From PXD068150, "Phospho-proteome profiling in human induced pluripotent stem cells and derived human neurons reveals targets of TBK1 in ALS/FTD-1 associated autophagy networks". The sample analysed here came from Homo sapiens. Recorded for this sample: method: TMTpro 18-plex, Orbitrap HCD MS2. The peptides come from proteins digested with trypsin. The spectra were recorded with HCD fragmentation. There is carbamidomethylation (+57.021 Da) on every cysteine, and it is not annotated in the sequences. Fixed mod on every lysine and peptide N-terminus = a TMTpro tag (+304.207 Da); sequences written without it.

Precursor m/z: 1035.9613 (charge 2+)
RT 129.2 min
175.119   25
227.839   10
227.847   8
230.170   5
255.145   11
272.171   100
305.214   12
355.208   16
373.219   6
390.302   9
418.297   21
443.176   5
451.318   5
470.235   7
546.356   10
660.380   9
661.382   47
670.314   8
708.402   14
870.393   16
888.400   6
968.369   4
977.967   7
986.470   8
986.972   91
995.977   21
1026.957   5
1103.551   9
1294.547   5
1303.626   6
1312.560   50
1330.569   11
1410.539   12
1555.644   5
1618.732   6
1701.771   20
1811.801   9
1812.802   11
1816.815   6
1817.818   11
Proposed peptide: IQDPTEDAEAEDT(ph)PR
Conf.: 0.99
Source protein: Histone-lysine N-methyltransferase NSD2 (NSD2, O96028) | Organism: Homo sapiens | Measured neutral mass: 2069.908 Da
Labelled peaks: 175.12 = y(1) | 255.15 = y(2)-NH3 | 272.17 = y(2) | 305.21 = cleaved tag | 355.21 = y(3)-H3PO4 | 390.30 = a(1) | 418.30 = b(1) | 443.18 = int(DPTE) | 470.24 = y(4)-H3PO4 | 546.36 = b(2) | 661.38 = b(3) | 670.31 = y(6)-H3PO4 | 870.39 = y(8)-H3PO4 | 968.37 = y(8) | 986.97 = parent-H3PO4++ | 1026.96 = parent-H2O++ | 1103.55 = b(7) | 1303.63 = b(9) | 1312.56 = y(12)-H3PO4 | 1410.54 = y(12) | 1555.64 = y(14)-H3PO4 | 1618.73 = b(12) | 1701.77 = b(13)-H3PO4